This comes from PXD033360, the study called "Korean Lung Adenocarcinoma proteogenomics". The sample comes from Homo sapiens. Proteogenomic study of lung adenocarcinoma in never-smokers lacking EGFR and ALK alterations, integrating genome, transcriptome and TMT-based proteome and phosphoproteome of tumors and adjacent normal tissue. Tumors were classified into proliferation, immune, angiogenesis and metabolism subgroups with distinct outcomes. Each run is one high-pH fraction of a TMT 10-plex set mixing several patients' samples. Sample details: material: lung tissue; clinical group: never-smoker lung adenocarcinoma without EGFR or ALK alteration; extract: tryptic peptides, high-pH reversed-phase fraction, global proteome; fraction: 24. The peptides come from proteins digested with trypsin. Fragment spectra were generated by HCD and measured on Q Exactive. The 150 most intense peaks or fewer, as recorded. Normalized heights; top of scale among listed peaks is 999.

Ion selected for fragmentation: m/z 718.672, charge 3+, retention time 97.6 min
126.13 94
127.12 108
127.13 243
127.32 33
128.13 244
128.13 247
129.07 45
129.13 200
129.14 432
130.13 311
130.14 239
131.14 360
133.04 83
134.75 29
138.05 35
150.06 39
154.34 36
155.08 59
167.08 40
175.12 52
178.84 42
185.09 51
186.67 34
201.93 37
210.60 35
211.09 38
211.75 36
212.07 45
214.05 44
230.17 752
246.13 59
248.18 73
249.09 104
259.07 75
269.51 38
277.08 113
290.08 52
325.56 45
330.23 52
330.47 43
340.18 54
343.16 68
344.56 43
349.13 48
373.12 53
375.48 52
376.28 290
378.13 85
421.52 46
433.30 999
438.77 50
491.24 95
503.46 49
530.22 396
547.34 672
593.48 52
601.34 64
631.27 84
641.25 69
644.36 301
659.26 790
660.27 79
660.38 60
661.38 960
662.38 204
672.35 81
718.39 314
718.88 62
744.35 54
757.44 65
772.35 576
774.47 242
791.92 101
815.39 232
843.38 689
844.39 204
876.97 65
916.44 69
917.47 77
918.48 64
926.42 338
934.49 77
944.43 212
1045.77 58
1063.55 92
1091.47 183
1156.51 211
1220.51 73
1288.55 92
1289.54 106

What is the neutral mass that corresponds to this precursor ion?
A neutral mass of 2152.994 Da follows from (m/z − 1.00728) × 3.

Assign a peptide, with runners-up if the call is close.
EREDEIATM[+15.9949]EC[+57.0215]INNGK[+229.1629]
Match confidence: 99%
Close rivals: none

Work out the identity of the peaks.
126.13 reporter ion
127.12 reporter ion
127.13 reporter ion
128.13 reporter ion
128.13 reporter ion
129.13 reporter ion
129.14 reporter ion
130.13 reporter ion
130.14 reporter ion
131.14 reporter ion
133.04 imm. C(cam)
230.17 cleaved tag
249.09 internal-TM[+15.9949]
259.07 internal-M[+15.9949]E-H2O
277.08 internal-M[+15.9949]E
290.08 internal-EC[+57.0215]
376.28 y1+
378.13 internal-TM[+15.9949]E
433.30 y2+
530.22 b4+
547.34 y3+
631.27 a5+
641.25 b5-H2O+
644.36 y4-NH3+
659.26 b5+
660.27 b5+ M+1
661.38 y4+
662.38 y4+ M+1
744.35 a6+
757.44 y5-NH3+
772.35 b6+
774.47 y5+
815.39 a7+
843.38 b7+
844.39 b7+ M+1
916.44 a8+
917.47 y6-NH3+
918.48 y6-NH3+ M+1
926.42 b8-H2O+
934.49 y6+
944.43 b8+
1063.55 y7+
1091.47 b9+
1156.51 b10-CH4SO+
1220.51 b10+